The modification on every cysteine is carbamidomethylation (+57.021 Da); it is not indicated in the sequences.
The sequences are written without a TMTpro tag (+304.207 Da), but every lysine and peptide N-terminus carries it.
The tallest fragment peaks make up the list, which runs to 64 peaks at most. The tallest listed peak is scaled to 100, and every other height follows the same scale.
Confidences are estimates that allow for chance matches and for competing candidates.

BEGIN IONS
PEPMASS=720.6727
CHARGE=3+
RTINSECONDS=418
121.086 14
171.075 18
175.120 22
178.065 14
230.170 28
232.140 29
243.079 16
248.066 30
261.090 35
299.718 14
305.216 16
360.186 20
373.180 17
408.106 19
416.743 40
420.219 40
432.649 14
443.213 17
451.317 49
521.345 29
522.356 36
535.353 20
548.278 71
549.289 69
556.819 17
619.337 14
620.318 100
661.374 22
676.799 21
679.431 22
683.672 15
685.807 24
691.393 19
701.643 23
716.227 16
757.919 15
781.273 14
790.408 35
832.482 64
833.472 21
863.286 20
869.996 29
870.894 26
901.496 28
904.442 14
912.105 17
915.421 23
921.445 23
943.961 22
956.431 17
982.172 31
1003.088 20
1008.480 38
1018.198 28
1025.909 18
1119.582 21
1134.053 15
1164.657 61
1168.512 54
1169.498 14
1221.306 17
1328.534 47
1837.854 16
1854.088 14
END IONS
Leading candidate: EDAVLCCSMELQSTGR (confident)
PTMs: only the fixed ones
Error: -0.9 ppm
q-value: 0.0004
Taxon: Homo sapiens
Order taken from the database: E1-D2, V4-L5, S13-T14
Peak identities: 175.120 [y1]; 232.140 [y2]; 305.216 [intact tag]; 420.219 [y4]; 548.278 [y5]; 549.289 [b2]; 620.318 [b3]; 661.374 [y6]; 790.408 [y7]; 832.482 [b5]; 921.445 [y8]; 1008.480 [y9]; 1168.512 [y10]; 1328.534 [y11]

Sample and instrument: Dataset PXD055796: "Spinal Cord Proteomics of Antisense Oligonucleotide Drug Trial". The sample is from Homo sapiens. Proteolytic enzyme: trypsin. Mass spectrometer: Orbitrap Astral. Fragmentation method: HCD.